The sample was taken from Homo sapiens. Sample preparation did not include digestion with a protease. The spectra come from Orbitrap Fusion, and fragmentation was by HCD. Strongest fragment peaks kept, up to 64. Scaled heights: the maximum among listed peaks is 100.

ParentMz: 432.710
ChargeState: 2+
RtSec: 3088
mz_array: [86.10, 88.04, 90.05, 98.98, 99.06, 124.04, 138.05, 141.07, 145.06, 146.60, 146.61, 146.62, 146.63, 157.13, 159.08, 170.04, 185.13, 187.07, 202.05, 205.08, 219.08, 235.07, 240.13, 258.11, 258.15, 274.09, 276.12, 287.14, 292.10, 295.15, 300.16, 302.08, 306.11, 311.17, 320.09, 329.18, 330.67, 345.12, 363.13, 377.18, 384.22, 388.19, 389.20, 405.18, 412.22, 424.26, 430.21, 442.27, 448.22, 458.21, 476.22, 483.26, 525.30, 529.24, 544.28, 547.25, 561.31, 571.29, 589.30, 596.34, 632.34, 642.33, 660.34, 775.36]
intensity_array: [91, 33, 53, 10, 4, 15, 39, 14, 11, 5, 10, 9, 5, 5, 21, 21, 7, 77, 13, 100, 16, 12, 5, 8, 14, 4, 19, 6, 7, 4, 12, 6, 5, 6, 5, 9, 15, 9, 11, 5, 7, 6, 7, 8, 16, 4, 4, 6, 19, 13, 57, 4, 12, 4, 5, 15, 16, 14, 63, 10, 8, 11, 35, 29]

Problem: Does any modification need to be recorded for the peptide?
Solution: Yes, this peptide has oxidation on M2.

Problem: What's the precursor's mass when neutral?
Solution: The expression (m/z − 1.00728) × 2 evaluates to 863.405 Da.

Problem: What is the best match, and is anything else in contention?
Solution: AM(ox)SGLIADA (confidence 99%)

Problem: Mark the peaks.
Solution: 86.10: imm(L/I), 88.04: imm(D), 90.05: y1, 145.06: internal SG, 157.13: internal IA-CO, 185.13: internal IA, 187.07: y2-H2O, 205.08: y2, 219.08: b2, 235.07: internal M(ox)S, 240.13: internal SGL-H2O, 258.11: y3-H2O, 258.15: internal SGL, 274.09: internal M(ox)SG-H2O, 276.12: y3, 292.10: internal M(ox)SG, 300.16: internal IAD, 306.11: b3, 345.12: b4-H2O, 363.13: b4, 389.20: y4, 405.18: internal M(ox)SGL, 412.22: b5-CH4SO, 448.22: a5, 458.21: b5-H2O, 476.22: b5, 525.30: b6-CH4SO, 561.31: a6, 571.29: b6-H2O, 589.30: b6, 596.34: b7-CH4SO, 632.34: a7, 642.33: b7-H2O, 660.34: b7, 775.36: b8